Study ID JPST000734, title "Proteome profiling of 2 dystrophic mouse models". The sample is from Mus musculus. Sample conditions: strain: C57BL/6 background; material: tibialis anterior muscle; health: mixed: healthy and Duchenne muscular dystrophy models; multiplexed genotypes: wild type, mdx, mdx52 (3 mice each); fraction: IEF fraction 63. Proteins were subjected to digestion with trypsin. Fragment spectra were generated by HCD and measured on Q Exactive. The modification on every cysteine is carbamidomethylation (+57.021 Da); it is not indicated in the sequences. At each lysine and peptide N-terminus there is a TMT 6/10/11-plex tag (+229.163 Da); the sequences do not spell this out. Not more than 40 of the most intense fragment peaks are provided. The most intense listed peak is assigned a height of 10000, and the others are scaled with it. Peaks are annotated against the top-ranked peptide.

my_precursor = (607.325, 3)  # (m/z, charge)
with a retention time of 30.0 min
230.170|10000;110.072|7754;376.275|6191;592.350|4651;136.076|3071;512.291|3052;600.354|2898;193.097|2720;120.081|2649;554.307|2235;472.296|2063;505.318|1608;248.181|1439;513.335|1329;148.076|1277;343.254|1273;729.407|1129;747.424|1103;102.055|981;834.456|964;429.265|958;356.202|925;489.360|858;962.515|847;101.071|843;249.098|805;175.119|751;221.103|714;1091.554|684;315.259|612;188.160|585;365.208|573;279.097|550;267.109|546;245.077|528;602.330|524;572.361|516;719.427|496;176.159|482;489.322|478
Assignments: 376.275 y1 +K, 505.318 y2 +E, 592.350 y3 +S, 729.407 y4 +H, 365.208 y4^2+, 343.254 b1 +I, 472.296 b2 +E, 600.354 b3 +Q, 747.424 b4 +F, 834.456 b5 +S, 962.515 b6 +Q, 1091.554 b7 +E, 356.202 y4-H2O^2+, 315.259 a1, 572.361 a3, 719.427 a4, 249.098 internal EH-H2O, 267.109 internal EH, 101.071 imm Q, 102.055 imm E, 110.072 imm H, 120.081 imm F, 230.170 intact tag
Sequence: IEQFSQEHSEK - 0.99
Elemental formula: C74[13C]8H128N18[15N]2O26; Monoisotopic mass: 1818.9518 Da; Share of listed intensity explained: 70%; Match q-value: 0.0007; Source protein: CWF19-like protein 2 (Cwf19l2, Q8BG79); Position in protein: 63-73; Neutral mass: 1818.953 Da; Stretches of unproven order: none